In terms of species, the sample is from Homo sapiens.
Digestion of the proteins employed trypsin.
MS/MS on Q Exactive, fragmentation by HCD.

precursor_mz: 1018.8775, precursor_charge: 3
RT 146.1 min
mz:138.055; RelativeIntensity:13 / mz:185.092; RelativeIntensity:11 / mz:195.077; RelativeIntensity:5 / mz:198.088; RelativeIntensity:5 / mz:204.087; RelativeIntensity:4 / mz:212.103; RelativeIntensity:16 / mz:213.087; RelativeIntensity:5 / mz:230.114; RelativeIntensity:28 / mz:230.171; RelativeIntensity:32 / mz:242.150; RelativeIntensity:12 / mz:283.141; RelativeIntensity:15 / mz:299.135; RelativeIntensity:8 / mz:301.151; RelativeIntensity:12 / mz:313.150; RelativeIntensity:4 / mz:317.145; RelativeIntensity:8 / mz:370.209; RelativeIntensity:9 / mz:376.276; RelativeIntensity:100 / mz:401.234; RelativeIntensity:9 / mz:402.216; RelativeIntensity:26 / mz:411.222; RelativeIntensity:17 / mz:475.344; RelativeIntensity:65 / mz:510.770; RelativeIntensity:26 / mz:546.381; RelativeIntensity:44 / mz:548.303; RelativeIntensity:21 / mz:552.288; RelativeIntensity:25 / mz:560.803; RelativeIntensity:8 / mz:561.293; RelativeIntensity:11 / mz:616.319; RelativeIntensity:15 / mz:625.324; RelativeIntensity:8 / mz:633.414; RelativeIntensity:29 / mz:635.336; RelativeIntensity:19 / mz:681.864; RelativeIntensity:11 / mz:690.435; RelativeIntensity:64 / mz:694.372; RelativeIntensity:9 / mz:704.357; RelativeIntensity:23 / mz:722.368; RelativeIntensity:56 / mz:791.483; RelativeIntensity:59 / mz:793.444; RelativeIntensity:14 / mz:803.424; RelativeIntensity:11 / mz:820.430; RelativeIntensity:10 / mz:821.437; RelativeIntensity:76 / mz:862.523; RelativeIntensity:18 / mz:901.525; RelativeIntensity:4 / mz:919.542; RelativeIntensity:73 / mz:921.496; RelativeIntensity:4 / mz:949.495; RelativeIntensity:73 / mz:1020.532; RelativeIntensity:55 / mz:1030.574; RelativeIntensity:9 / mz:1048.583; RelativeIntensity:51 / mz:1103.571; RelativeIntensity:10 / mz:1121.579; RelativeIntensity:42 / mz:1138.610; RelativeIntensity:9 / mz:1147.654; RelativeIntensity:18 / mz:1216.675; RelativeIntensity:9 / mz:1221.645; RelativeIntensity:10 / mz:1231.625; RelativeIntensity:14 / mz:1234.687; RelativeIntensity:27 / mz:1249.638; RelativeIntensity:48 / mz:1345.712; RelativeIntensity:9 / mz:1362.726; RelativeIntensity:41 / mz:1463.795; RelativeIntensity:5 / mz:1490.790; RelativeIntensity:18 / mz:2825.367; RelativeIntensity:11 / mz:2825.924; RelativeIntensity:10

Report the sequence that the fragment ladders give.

The precursor appears at m/z 1018.8775 with charge 3+; its neutral mass is 3053.611 Da.

The y series is read from the C-terminus and starts from water plus a proton (19.018):
y1 376.276: +357.258 = K(+229.16)
y2 475.344: +99.068 = V
y3 546.381: +71.037 = A
y4 633.414: +87.033 = S
y5 690.435: +57.021 = G
y6 791.483: +101.048 = T
y7 862.523: +71.040 = A
y8 919.542: +57.019 = G
y9 1048.583: +129.041 = E
y10 1147.654: +99.071 = V
y11 1234.687: +87.033 = S
y13 1463.795: +229.108 = possibly Q + T
From the last y ion up to MH+: 1590.82 = a stretch of undetermined residues

From a start of one proton (1.007), the b ions read from the N-terminal end:
b2 401.234: +400.227 = possibly G + N, after taking off the terminal +229.16
b3 548.303: +147.069 = F
b4 635.336: +87.033 = S
b5 722.368: +87.032 = S
b6 821.437: +99.069 = V
b7 949.495: +128.058 = Q
b8 1020.532: +71.037 = A
b9 1121.579: +101.047 = T
b10 1249.638: +128.059 = Q
b11 1362.726: +113.088 = L/I
b12 1490.790: +128.064 = Q

Joining the ladders at b 1490.790 and y 1463.795: 101.04 = T

That gives [400.227 Da]FSSVQATQLQT[229.108 Da]SVEGATGSAVK[TMT6plex]; these steps do not settle the rest. L = Leu or Ile.

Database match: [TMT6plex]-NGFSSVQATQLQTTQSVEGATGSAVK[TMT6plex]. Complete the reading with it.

[TMT6plex]-NG weighs 400.227, for the gap of 400.227.
TQ weighs 229.106, for the gap of 229.108.
Peptide mass: 3053.604 Da (calculated).

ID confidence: confident, 99%
Explained peaks: [(376.276, "y1"), (475.344, "y2"), (546.381, "y3"), (633.414, "y4"), (690.435, "y5"), (791.483, "y6"), (862.523, "y7"), (919.542, "y8"), (1048.583, "y9"), (1147.654, "y10"), (1234.687, "y11"), (1463.795, "y13"), (401.234, "b2"), (548.303, "b3"), (635.336, "b4"), (722.368, "b5"), (821.437, "b6"), (949.495, "b7"), (1020.532, "b8"), (1121.579, "b9"), (1249.638, "b10"), (1362.726, "b11"), (1490.790, "b12"), (901.525, "y8-18"), (1030.574, "y9-18"), (1216.675, "y11-18"), (704.357, "b5-18"), (803.424, "b6-18"), (1103.571, "b9-18"), (1231.625, "b10-18"), (694.372, "a5"), (793.444, "a6"), (921.496, "a7"), (1221.645, "a10"), (212.103, "internal TQ-18"), (230.114, "internal TQ"), (242.150, "internal QL"), (283.141, "internal QAT-18"), (299.135, "internal TQS-18"), (301.151, "internal QAT"), (317.145, "internal TQS"), (370.209, "internal QLQ"), (230.171, "tag ion")]